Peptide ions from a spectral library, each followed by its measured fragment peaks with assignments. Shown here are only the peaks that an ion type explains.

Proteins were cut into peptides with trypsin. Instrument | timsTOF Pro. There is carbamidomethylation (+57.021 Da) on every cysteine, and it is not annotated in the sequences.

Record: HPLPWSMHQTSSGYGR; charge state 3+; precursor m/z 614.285
330.184 / 57 <b3-18>
419.193 / 20 <y8-18^2>
428.195 / 13 <y8^2>
496.735 / 11 <y9^2>
539.252 / 15 <y5>
608.280 / 28 <b10^2>
608.614 / 44 <precursor-17^3>
626.280 / 69 <y6>
727.330 / 100 <y7>
738.319 / 11 <y13-18^2>
747.323 / 52 <y13^2>
747.828 / 64 <y13^2+i>
748.325 / 70 <y13^2+2i>
803.859 / 17 <y14^2>
821.407 / 23 <a7>
822.409 / 23 <a7+i>
831.387 / 36 <b7-18>
838.364 / 9 <y8-17>
843.889 / 19 <y15-17^2>
849.414 / 16 <b7>
852.392 / 23 <y15^2>
855.385 / 91 <y8>
992.446 / 27 <y9>
1210.503 / 11 <y11>
Estimated confidence: 0.99

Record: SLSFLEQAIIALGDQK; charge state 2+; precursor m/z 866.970
270.143 / 13 <b3-18>
417.210 / 75 <b4-18>
435.223 / 28 <b4>
447.214 / 69 <y4>
520.302 / 15 <y10-17^2>
528.796 / 17 <y10^2>
548.305 / 42 <b5>
560.296 / 38 <y5>
631.345 / 39 <y6>
659.331 / 27 <b6-18>
677.336 / 41 <b6>
744.416 / 89 <y7>
823.459 / 15 <y15^2>
857.497 / 97 <y8>
858.425 / 21 <b8-18>
858.461 / 16 <precursor-17^2>
876.435 / 15 <b8>
928.541 / 100 <y9>
989.515 / 18 <b9>
1056.585 / 49 <y10>
1185.638 / 56 <y11>
1298.705 / 13 <y12>
Estimated confidence: 0.99

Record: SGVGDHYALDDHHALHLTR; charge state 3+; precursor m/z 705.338
424.236 / 10 <y7^2>
492.773 / 24 <y8^2>
526.305 / 12 <y4>
550.282 / 20 <y9^2>
553.234 / 13 <b6>
639.384 / 24 <y5>
676.326 / 12 <y18^3>
699.327 / 12 <precursor-18^3>
699.867 / 13 <y12^2>
702.794 / 40 <b13^2>
710.421 / 100 <y6>
716.283 / 9 <b7>
738.310 / 34 <b14^2>
847.480 / 41 <y7>
976.467 / 9 <y17-18^2>
985.471 / 13 <y17^2>
1015.427 / 11 <b10>
1130.464 / 32 <b11>
1267.513 / 9 <b12>
Estimated confidence: 0.99

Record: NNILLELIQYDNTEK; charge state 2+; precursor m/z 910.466
342.174 / 86 <b3>
455.258 / 100 <b4>
551.317 / 29 <b5-17>
568.340 / 15 <b5>
606.264 / 20 <y5>
669.384 / 13 <a6>
680.353 / 15 <b6-17>
697.378 / 30 <b6>
769.332 / 55 <y6>
810.471 / 19 <b7>
897.385 / 89 <y7>
906.522 / 28 <b8-17>
923.549 / 30 <b8>
1010.462 / 54 <y8>
1123.552 / 52 <y9>
Estimated confidence: 0.99

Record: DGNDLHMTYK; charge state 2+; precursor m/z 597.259
269.084 / 9 <b3-18>
310.177 / 26 <y2>
385.093 / 9 <b4-17>
402.127 / 33 <b4>
411.217 / 14 <y3>
511.232 / 13 <y8^2>
524.245 / 10 <y4-18>
539.743 / 32 <y9^2>
542.255 / 58 <y4>
588.747 / 30 <precursor-17^2>
624.267 / 23 <a6>
634.249 / 21 <b6-18>
635.227 / 13 <b6-17>
652.256 / 58 <b6>
679.312 / 100 <y5>
783.292 / 14 <b7>
792.397 / 51 <y6>
866.335 / 29 <b8-18>
884.346 / 30 <b8>
889.408 / 8 <y7-18>
907.421 / 40 <y7>
Estimated confidence: 0.99